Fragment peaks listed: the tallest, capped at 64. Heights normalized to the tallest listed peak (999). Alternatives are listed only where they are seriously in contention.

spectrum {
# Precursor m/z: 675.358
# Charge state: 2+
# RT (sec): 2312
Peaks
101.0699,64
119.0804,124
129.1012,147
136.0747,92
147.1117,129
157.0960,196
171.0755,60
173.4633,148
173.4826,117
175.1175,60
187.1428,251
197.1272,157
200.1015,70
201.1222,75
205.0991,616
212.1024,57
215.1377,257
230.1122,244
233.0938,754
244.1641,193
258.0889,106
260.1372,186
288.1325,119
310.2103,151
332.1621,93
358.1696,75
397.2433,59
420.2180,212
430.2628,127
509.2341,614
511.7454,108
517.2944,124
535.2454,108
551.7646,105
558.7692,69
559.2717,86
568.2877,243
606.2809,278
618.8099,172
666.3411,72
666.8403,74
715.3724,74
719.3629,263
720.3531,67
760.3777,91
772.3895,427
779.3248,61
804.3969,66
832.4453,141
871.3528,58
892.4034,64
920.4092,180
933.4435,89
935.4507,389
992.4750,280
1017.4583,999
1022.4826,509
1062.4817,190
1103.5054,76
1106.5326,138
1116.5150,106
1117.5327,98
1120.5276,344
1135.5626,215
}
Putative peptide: LTLSYGGEREPK, 0.99
Modified residues: none
Calculated mass: 1348.6987 Da
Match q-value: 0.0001
Order not fixed by the main ion series: G7-E10
Peak labels:
- 129.1012: y1-H2O+
- 136.0747: imm(Y)
- 147.1117: y1+
- 187.1428: a2+
- 197.1272: b2-H2O+
- 215.1377: b2+
- 244.1641: y2+
- 310.2103: b3-H2O+
- 397.2433: b4-H2O+
- 511.7454: y9++
- 568.2877: y10++
- 618.8099: y11++
- 666.3411: prec-H2O++
- 666.8403: prec-NH3++
- 715.3724: y6+
- 772.3895: y7+
- 935.4507: y8+
- 1022.4826: y9+
- 1106.5326: b10+
- 1135.5626: y10+
Probably co-isolated: TMVPC(+57.02)QDSPSVK, charge 2, m/z 674.82; its peaks: b2+ 233.0938, b3+ 332.1621, y4+ 430.2628, y5+ 517.2944, y7+ 760.3777, y8+ 920.4092, y9+ 1017.4583

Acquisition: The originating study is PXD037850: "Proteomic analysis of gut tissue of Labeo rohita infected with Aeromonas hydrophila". Species of origin: Labeo rohita. Recorded for this sample: material: intestine tissue; treatment: vehicle (PBS injection); time: 48 hours post infection. Proteolysis was carried out with trypsin. The peptide ions were fragmented by HCD; the mass spectrometer was Orbitrap Fusion.